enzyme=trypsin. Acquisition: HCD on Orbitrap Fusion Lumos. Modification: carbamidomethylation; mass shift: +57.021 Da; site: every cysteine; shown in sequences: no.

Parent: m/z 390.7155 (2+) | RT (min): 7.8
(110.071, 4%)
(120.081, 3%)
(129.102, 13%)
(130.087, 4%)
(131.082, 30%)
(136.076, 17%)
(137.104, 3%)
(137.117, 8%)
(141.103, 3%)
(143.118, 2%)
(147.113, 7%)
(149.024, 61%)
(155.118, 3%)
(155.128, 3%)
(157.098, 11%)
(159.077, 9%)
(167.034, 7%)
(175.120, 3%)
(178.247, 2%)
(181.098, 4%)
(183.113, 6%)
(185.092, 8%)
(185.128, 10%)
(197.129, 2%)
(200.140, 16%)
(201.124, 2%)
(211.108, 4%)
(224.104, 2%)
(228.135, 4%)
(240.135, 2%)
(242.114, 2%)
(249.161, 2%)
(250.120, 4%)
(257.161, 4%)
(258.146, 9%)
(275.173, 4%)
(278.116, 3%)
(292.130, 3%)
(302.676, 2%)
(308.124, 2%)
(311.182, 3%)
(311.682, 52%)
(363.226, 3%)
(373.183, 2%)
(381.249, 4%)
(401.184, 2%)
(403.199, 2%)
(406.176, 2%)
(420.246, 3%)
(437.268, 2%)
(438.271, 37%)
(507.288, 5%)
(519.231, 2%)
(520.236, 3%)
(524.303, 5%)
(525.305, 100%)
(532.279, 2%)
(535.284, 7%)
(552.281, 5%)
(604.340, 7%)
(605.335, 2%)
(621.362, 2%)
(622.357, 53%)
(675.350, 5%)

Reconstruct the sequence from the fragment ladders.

The precursor sits at m/z 390.7155 with charge 2+, so the neutral mass is 779.416 Da.

y ions read from the C-terminal end; the starting point is water plus a proton (19.018):
y1 147.113: +128.095 = K
y? 438.271: +291.158 = a mass that would fit K + Y
y? 525.305: +87.034 = S
y? 622.357: +97.052 = P
MH+ exceeds the last y ion by 158.07, corresponding to a mass that would fit A + S, or G + T

Putting the steps together: (158.07 Da)PS(291.158 Da)K. This is not a full sequence.

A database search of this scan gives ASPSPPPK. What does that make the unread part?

Gap 158.07 -> AS (158.069)
Gap 291.158 -> PPP (291.158)
The whole peptide comes to 779.418 Da, against 779.416 measured.

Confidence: good, 90%
Annotation:
y1 +K: 147.11
y4 +PPP: 438.27
y5 +S: 525.31
y6 +P: 622.36
y6++: 311.68
b2 +AS: 159.08
y1-H2O: 129.10
y1-NH3: 130.09
y6-NH3: 605.34
y6-H2O++: 302.68
a2: 131.08
a3: 228.14
internal SP-CO: 157.10
internal SP: 185.09